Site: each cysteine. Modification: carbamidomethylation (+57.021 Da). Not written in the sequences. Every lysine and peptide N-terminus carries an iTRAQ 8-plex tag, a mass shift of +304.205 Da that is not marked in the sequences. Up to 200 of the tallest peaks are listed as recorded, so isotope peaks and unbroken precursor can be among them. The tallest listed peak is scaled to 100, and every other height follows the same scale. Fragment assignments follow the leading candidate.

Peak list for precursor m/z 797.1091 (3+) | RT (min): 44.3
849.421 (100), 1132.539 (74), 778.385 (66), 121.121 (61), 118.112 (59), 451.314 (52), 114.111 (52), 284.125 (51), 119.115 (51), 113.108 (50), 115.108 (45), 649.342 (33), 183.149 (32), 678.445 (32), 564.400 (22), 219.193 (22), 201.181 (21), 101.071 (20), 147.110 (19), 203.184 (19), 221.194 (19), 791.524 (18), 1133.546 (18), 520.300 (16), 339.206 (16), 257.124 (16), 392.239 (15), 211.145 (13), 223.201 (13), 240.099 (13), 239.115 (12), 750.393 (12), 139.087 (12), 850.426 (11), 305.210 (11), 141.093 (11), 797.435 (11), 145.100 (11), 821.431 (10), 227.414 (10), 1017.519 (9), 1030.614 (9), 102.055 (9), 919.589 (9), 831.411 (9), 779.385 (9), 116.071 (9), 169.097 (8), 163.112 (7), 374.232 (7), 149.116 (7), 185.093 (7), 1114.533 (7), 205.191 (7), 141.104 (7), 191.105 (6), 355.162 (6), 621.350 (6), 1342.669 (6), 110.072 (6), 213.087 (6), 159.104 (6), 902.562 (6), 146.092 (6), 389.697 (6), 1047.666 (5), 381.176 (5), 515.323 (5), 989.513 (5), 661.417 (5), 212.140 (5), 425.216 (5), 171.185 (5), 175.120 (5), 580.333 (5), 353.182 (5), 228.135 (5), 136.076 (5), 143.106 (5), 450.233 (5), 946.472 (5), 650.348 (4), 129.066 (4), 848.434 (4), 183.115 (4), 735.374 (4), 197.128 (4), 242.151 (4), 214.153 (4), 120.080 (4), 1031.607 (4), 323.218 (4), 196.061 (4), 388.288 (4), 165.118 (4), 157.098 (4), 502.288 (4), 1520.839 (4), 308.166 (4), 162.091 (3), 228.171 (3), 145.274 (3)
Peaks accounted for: 451.31 (y1), 564.40 (y2), 678.45 (y3), 791.52 (y4), 919.59 (y5), 392.24 (b1), 520.30 (b2), 649.34 (b3), 778.39 (b4), 849.42 (b5), 946.47 (b6), 1017.52 (b7), 1132.54 (b8), 1342.67 (b10), 661.42 (y3-NH3), 902.56 (y5-NH3), 1030.61 (y6-NH3), 502.29 (b2-H2O), 831.41 (b5-H2O), 1114.53 (b8-H2O), 621.35 (a3), 750.39 (a4), 821.43 (a5), 989.51 (a7), 169.10 (AP internal), 183.15 (PI-CO internal), 185.09 (DP-CO internal), 211.15 (PI internal), 213.09 (DP internal), 228.14 (LN internal), 257.12 (QQ internal), 284.13 (PAD internal), 355.16 (APAD internal), 381.18 (PADP internal), 101.07 (imm Q), 102.06 (imm E), 305.21 (tag ion), 113.11 (reporter ion), 114.11 (reporter ion), 115.11 (reporter ion), 118.11 (reporter ion), 119.12 (reporter ion), 121.12 (reporter ion), 650.35 (b3 isotope), 779.39 (b4 isotope), 850.43 (b5 isotope), 1133.55 (b8 isotope)
Putative IDs:
* SQEEAPADPIQQLNLK - 99%
Modifications: only the fixed ones
Molecular formula: C90[13C]14H173N27[15N]2O34
Error: -2.3 ppm
Matched intensity: 73%
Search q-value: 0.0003
Neutral mass: 2388.305 Da

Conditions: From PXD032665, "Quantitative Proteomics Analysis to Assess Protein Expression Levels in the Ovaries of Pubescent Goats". Species sampled: Capra hircus. Sample details: strain: Anhui white goat; material: ovary; itraq mix: prepubertal and pubertal ovaries. Digestion: trypsin. The spectra were recorded on Q Exactive HF.